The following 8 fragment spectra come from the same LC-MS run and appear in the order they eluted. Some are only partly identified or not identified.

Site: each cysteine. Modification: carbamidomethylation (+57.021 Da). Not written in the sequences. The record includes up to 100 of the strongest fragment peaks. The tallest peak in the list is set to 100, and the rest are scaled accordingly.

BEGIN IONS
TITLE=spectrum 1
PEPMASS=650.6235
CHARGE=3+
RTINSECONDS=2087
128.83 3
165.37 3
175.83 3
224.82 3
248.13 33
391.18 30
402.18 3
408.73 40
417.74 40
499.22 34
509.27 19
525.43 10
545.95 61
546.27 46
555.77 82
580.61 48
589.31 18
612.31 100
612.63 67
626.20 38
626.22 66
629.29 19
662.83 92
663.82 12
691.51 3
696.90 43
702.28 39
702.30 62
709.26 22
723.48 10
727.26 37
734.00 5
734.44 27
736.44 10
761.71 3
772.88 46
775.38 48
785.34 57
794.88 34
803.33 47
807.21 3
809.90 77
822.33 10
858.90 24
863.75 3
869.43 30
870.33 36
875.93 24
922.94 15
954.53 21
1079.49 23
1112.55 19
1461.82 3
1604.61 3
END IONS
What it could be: {"SGHHPGETPPLITPGS[Phospho]AQS": "highly likely, 90%"}
Modifications: phosphorylation on S16 | Error: -9.9 ppm | Protein: FXYD domain-containing ion transport regulator 3 (FXYD3, Q14802) | Location: 69-87 | Species: Homo sapiens | Measured neutral mass: 1948.849 Da
Assigned peaks: 626.22 is y6, 727.26 is y7, 702.30 is b7, 803.33 is b8, 402.18 is b8^2, 499.22 is b10^2, 555.77 is b11^2, 612.31 is b12^2, 662.83 is b13^2, 858.90 is b17^2, 629.29 is y7-H3PO4, 709.26 is y7-H2O, 822.33 is y8-H2O, 785.34 is b8-H2O, 809.90 is b17-H3PO4^2

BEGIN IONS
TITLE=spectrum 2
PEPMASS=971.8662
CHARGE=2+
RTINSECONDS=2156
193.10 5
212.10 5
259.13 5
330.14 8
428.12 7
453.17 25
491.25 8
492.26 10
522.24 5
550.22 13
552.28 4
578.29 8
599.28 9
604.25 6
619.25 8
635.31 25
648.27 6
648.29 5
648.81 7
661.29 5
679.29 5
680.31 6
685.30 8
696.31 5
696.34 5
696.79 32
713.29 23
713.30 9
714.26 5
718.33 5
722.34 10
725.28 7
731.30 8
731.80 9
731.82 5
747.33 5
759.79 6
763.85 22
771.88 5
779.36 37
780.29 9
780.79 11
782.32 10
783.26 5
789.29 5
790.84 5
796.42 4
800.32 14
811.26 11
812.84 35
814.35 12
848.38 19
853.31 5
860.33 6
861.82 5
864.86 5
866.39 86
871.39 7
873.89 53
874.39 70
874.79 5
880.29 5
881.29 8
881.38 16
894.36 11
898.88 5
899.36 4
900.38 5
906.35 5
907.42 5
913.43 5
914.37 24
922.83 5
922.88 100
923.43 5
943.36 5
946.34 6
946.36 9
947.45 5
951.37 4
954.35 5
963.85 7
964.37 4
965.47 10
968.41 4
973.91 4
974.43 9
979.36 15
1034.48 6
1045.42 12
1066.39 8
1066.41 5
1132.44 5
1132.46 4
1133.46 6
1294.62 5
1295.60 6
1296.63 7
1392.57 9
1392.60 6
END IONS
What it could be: {"GYYS[Phospho]PYSVS[Phospho]GSGSTAGSR": "more likely than not, 65%", "GYYS[Phospho]PYS[Phospho]VSGSGSTAGSR": "less likely, 30%"}
Too few site-determining ions to place the modification firmly.
Protein: Plectin (PLEC, Q15149) | Location: 4610-4627 | Species: Homo sapiens | Measured neutral mass: 1941.718 Da
Assigned peaks, taking the likeliest candidate: 491.25 is y5, 578.29 is y6, 635.31 is y7, 722.34 is y8, 779.36 is y9, 946.36 is y10, 1045.42 is y11, 1132.46 is y12, 648.27 is y13^2, 1392.57 is y14, 696.79 is y14^2, 780.29 is y15^2, 861.82 is y16^2, 943.36 is y17^2, 811.26 is b6, 848.38 is y10-H3PO4, 947.45 is y11-H3PO4, 1034.48 is y12-H3PO4, 599.28 is y13-H3PO4^2, 1294.62 is y14-H3PO4, 731.30 is y15-H3PO4^2, 812.84 is y16-H3PO4^2, 853.31 is y16-NH3^2, 894.36 is y17-H3PO4^2, 453.17 is b4-H3PO4, 550.22 is b5-H3PO4, 713.29 is b6-H3PO4, 800.32 is b7-H3PO4, 880.29 is b7-H2O, 979.36 is b8-H2O, 1066.39 is b9-H3PO4, 193.10 is a2, 922.88 is prec-H3PO4^2, 428.12 is int(YS[Phospho]P), 780.79 is y15^2 isotope

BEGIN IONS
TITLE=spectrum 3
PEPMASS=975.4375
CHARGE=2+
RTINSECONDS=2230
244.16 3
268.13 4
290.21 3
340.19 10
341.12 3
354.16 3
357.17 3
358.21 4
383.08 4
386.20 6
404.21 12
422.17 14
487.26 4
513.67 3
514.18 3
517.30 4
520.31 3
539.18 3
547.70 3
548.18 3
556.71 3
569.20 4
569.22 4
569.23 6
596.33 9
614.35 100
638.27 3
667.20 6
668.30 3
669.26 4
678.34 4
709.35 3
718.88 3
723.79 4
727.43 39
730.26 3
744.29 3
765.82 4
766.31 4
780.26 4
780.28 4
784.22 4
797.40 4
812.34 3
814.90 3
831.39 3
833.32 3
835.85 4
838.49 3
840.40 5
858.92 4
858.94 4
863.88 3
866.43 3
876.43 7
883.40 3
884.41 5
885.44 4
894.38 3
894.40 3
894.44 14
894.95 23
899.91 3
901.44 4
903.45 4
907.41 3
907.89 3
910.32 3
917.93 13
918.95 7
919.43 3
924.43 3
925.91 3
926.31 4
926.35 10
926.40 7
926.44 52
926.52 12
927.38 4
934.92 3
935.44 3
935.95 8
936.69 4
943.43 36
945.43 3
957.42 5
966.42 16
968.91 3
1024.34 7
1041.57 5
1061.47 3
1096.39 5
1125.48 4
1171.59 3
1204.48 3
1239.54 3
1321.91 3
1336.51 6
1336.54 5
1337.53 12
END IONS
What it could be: {"HSQS[Phospho]M[Oxidation]IEDAQLPLEQK": "more likely than not, 70%", "HS[Phospho]QSM[Oxidation]IEDAQLPLEQK": "less likely, 30%"}
Too few site-determining ions to place the modification firmly.
Protein: Ras GTPase-activating-like protein IQGAP2 (IQGAP2, Q13576) | Location: 1355-1370 | Species: Homo sapiens | Measured neutral mass: 1948.860 Da
Assigned peaks, taking the likeliest candidate: 404.21 is y3, 517.30 is y4, 614.35 is y5, 727.43 is y6, 926.52 is y8, 1041.57 is y9, 667.20 is b5, 780.28 is b6, 1024.34 is b8, 1336.54 is b11, 386.20 is y3-H2O, 596.33 is y5-H2O, 422.17 is b4-H3PO4, 569.22 is b5-H3PO4, 926.35 is b8-H3PO4, 539.18 is b9-H2O^2, 1125.48 is b10-H3PO4, 668.30 is b12-H3PO4^2, 926.44 is prec-H3PO4^2, 943.43 is prec-CH4SO^2, 966.42 is prec-H2O^2, 340.19 is int(PLE)

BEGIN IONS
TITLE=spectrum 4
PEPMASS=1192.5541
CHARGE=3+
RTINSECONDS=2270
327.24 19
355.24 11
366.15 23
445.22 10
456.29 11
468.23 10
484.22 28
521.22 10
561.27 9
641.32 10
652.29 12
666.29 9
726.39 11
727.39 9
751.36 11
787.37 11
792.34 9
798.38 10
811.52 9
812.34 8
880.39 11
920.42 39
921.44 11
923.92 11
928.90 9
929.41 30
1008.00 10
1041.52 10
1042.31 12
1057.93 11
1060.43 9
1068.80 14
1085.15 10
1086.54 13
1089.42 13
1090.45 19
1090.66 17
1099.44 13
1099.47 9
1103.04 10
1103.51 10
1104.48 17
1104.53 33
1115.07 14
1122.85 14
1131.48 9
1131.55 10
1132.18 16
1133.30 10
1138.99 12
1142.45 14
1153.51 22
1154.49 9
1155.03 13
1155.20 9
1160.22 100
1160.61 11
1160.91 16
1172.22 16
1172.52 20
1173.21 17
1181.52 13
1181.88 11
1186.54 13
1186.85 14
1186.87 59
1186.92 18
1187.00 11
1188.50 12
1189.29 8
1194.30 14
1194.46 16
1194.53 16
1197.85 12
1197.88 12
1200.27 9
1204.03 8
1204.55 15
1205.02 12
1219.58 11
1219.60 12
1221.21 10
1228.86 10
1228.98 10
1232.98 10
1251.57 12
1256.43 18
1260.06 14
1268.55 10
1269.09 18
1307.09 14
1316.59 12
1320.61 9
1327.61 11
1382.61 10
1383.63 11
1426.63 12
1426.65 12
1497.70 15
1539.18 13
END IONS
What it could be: {"LAGIENQSLDQTPQSHSS[Phospho]EQIQAIKEEEEEK": "less likely, 35%", "LAGIENQSLDQTPQSHS[Phospho]SEQIQAIKEEEEEK": "less likely, 30%", "LAGIENQSLDQTPQS[Phospho]HSSEQIQAIKEEEEEK": "less likely, 20%"}
Too few site-determining ions to place the modification firmly.
Protein: cGMP-inhibited 3',5'-cyclic phosphodiesterase 3A (PDE3A, Q14432) | Location: 1096-1126 | Species: Homo sapiens | Measured neutral mass: 3574.640 Da
Assigned peaks, taking the likeliest candidate: 920.42 is y7, 1104.53 is y9, 928.90 is y15^2, 1153.51 is y19^2, 1204.03 is y20^2, 355.24 is b4, 726.39 is b7, 1041.52 is b10, 1172.52 is b21^2, 1086.54 is y9-H2O, 1155.03 is y20-H3PO4^2, 1316.59 is y22-H2O^2, 1497.70 is y26-H3PO4^2, 1383.63 is b25-H2O^2, 327.24 is a4, 1186.54 is prec-H2O^3, 1186.87 is prec-NH3^3

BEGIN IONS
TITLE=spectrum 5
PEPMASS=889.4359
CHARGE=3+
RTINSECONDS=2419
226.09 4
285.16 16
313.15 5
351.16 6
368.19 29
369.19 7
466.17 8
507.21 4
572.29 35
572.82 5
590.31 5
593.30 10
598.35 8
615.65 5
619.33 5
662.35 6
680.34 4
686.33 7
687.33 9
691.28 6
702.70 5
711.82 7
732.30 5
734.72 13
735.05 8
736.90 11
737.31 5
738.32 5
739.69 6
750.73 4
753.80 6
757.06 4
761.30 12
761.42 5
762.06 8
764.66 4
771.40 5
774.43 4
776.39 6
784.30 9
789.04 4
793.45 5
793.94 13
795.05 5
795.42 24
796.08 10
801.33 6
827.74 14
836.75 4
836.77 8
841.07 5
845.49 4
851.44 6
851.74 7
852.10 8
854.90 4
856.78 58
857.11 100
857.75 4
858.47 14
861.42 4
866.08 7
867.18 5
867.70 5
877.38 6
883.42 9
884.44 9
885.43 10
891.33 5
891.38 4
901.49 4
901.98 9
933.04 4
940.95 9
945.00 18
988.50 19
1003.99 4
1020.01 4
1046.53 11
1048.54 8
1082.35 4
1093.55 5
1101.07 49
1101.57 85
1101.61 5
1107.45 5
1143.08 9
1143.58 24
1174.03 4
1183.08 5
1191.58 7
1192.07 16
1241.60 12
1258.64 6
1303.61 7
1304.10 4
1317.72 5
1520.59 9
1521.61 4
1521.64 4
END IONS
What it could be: {"ANVT[Phospho]PQSSSELRPTTTAALASGVEAK": "highly likely, 90%"}
Modifications: phosphorylation on T4 | Error: -3.8 ppm | Protein: 1-phosphatidylinositol 4,5-bisphosphate phosphodiesterase beta-4 (PLCB4, Q15147) | Location: 883-908 | Species: Homo sapiens | Measured neutral mass: 2665.286 Da
Assigned peaks: 590.31 is y6, 774.43 is y8, 736.90 is y15^2, 793.45 is y16^2, 901.49 is y18^2, 945.00 is y19^2, 988.50 is y20^2, 1101.07 is y22^2, 1191.58 is y23^2, 827.74 is y24^3, 285.16 is b3, 466.17 is b4, 691.28 is b6, 572.29 is y6-H2O, 1101.57 is y12-NH3, 1183.08 is y23-NH3^2, 368.19 is b4-H3PO4, 593.30 is b6-H3PO4, 680.34 is b7-H3PO4, 776.39 is b15-H3PO4^2, 856.78 is prec-H3PO4^3, 883.42 is prec-H2O^3, 857.11 is prec-H3PO4^3 isotope, 1192.07 is y23^2 isotope

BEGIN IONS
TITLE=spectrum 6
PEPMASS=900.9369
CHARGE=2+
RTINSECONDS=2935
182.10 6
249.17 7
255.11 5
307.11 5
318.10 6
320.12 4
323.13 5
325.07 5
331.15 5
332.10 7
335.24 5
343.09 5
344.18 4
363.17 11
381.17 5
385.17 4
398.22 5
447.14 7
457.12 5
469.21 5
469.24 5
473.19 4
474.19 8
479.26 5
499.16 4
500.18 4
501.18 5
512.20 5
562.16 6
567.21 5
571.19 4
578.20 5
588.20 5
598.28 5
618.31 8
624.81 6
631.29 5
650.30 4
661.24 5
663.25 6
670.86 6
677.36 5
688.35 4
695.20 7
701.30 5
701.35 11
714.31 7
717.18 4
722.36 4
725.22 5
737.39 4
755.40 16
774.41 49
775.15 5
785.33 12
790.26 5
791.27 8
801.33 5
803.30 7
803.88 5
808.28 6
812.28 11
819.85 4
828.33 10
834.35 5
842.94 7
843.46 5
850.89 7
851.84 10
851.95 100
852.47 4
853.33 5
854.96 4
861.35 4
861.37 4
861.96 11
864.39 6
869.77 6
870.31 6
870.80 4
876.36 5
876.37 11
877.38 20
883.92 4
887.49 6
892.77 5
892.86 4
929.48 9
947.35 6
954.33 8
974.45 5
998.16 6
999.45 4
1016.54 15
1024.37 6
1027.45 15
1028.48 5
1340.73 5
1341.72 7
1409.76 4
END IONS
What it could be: {"GHVS[Phospho]PQVELPPYLER": "almost certain, 99%"}
Modifications: phosphorylation on S4 | Error: -0.8 ppm | Protein: WD and tetratricopeptide repeats protein 1 (WDTC1, Q8N5D0) | Location: 350-364 | Species: Homo sapiens | Measured neutral mass: 1799.859 Da
Assigned peaks: 677.36 is y5, 774.41 is y6, 887.49 is y7, 1016.54 is y8, 1340.73 is y11, 670.86 is y11^2, 803.88 is y13^2, 785.33 is b7, 1027.45 is b9, 1409.76 is y12-H3PO4, 363.17 is b4-H3PO4, 344.18 is b7-H3PO4^2, 929.48 is b9-H3PO4, 851.95 is prec-H3PO4^2, 1341.72 is y11 isotope

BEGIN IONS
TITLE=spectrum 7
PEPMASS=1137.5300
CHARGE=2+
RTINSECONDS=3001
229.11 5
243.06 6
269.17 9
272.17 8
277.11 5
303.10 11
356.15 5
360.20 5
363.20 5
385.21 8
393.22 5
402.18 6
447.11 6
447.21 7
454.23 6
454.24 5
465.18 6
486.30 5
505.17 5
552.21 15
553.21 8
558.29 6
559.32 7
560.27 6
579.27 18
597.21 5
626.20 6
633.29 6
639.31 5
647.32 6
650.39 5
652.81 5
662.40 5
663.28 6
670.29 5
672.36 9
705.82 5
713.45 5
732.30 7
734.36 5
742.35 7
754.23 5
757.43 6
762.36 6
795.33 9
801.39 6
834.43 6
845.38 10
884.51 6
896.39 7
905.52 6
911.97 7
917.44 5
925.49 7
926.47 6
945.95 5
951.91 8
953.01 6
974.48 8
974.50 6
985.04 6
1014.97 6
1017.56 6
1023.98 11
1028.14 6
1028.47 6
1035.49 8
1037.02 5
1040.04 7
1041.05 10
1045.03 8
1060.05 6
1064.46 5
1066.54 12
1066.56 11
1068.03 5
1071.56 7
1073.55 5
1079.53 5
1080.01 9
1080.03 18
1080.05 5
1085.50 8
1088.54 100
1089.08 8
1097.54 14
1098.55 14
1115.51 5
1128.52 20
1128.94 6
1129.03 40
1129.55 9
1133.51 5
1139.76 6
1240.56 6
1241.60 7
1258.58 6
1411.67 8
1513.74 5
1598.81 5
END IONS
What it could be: {"DLRS[Phospho]PLTATPTFVTDSESTR": "highly likely, 90%"}
Modifications: phosphorylation on S4 | Error: -5.4 ppm | Protein: Nuclear receptor subfamily 2 group C member 1 (NR2C1, P13056) | Location: 212-231 | Species: Homo sapiens | Measured neutral mass: 2273.045 Da
Assigned peaks: 363.20 is y3, 579.27 is y5, 1411.67 is y13, 1080.03 is y19^2, 385.21 is b3, 552.21 is b4, 762.36 is b6, 1035.49 is b9, 974.50 is y18-H3PO4^2, 1014.97 is y18-NH3^2, 454.24 is b4-H3PO4, 845.38 is b7-H2O, 1115.51 is b10-NH3, 734.36 is a6, 1088.54 is prec-H3PO4^2, 1128.52 is prec-H2O^2, 1129.03 is prec-NH3^2

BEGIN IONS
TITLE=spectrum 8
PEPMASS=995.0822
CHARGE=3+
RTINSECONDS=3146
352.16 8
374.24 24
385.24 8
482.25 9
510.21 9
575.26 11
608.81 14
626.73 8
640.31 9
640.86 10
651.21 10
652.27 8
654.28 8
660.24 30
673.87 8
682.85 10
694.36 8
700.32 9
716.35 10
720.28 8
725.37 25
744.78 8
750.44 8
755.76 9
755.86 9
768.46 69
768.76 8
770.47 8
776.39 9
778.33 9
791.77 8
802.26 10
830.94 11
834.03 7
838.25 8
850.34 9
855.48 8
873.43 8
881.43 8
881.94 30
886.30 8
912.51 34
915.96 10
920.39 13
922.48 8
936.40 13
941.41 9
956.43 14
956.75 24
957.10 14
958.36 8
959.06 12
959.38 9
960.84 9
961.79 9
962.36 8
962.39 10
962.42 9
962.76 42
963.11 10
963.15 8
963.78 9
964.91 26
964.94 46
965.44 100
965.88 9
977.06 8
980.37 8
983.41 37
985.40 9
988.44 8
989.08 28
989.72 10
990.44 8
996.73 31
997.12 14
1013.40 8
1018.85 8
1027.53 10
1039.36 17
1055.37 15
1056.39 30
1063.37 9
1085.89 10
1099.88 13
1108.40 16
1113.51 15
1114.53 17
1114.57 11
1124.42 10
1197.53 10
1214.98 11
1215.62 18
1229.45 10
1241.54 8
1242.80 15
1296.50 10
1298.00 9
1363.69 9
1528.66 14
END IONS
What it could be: {"M[Oxidation]QNNSS[Phospho]PSIS[Phospho]PNTSFTSDGSPSPLGGIK": "about even, 60%", "M[Oxidation]QNNS[Phospho]SPSIS[Phospho]PNTSFTSDGSPSPLGGIK": "less likely, 15%", "M[Oxidation]QNNSS[Phospho]PSISPNTS[Phospho]FTSDGSPSPLGGIK": "less likely, 5%"}
Too few site-determining ions to place the modification firmly.
Measured neutral mass: 2982.225 Da
Assigned peaks, taking the likeliest candidate: 374.24 is y4, 768.46 is y8, 855.48 is y9, 912.51 is y10, 1027.53 is y11, 1114.57 is y12, 1215.62 is y13, 725.37 is y15^2, 881.43 is y18^2, 964.94 is y19^2, 1113.51 is y22^2, 1055.37 is b9, 750.44 is y8-H2O, 716.35 is y15-H2O^2, 915.96 is y19-H3PO4^2, 956.43 is y19-NH3^2, 660.24 is b6-H3PO4, 838.25 is b7-NH3, 1124.42 is b10-H3PO4, 962.42 is prec-H3PO4^3, 989.08 is prec-H2O^3, 965.44 is y19^2 isotope

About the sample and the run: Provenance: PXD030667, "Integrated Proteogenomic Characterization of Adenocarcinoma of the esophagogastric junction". In terms of species, the sample is from Homo sapiens. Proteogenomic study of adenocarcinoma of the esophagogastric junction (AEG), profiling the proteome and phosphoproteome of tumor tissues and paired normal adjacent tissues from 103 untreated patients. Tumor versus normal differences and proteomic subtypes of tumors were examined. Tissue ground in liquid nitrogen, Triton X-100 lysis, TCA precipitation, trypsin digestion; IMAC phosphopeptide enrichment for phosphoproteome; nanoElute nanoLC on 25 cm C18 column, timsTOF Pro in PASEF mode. Proteins were subjected to digestion with trypsin.